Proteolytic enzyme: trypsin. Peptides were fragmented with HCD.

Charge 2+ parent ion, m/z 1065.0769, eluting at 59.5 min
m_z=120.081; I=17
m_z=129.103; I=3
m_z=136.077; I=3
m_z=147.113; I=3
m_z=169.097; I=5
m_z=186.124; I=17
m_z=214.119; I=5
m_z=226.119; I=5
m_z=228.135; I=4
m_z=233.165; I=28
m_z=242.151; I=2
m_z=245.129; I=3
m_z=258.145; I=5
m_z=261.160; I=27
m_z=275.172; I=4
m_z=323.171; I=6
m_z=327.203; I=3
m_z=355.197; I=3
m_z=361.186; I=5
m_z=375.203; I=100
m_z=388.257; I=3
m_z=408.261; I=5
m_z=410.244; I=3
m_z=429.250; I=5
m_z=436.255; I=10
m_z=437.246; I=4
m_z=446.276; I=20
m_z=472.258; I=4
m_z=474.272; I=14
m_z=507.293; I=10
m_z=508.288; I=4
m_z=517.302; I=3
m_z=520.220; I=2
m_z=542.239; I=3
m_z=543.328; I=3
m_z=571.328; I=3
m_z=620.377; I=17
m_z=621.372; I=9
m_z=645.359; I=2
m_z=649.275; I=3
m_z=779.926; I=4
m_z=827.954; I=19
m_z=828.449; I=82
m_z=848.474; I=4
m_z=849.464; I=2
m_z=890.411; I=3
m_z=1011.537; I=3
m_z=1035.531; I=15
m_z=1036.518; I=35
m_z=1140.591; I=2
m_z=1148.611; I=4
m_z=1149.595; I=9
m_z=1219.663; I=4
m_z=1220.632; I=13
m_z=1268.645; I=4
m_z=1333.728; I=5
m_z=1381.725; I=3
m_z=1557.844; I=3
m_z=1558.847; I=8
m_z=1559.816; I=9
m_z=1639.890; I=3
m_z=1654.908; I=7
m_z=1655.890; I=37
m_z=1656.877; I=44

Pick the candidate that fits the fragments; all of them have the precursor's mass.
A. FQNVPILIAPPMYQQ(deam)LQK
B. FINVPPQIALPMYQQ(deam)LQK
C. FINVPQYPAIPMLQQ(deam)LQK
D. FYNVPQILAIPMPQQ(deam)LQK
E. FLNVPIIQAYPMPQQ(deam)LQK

Pick B, FINVPPQIALPMYQQ(deam)LQK.

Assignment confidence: 0.90
Lower-ranked matches: FINVPPQIALPMYQ(deam)QLQK (confidence 0.05)
Assigned peaks for the leading candidate: 147.113: y1, 275.172: y2, 388.257: y3, 517.302: y4, 645.359: y5, 1036.518: y8, 1149.595: y9, 1220.632: y10, 1333.728: y11, 1558.847: y13, 779.926: y13++, 1655.890: y14, 828.449: y14++, 261.160: b2, 375.203: b3, 474.272: b4, 571.328: b5, 129.103: y1-H2O, 258.145: y2-NH3, 233.165: a2, 446.276: a4, 543.328: a5, 186.124: internal NV-CO, 214.119: internal NV, 226.119: internal PQ, 228.135: internal IN, 242.151: internal QI, 323.171: internal PPQ, 327.203: internal INV, 410.244: internal PQIA, 436.255: internal PPQI, 507.293: internal PPQIA, 620.377: internal PPQIAL, 120.081: Imm-F, 136.077: Imm-Y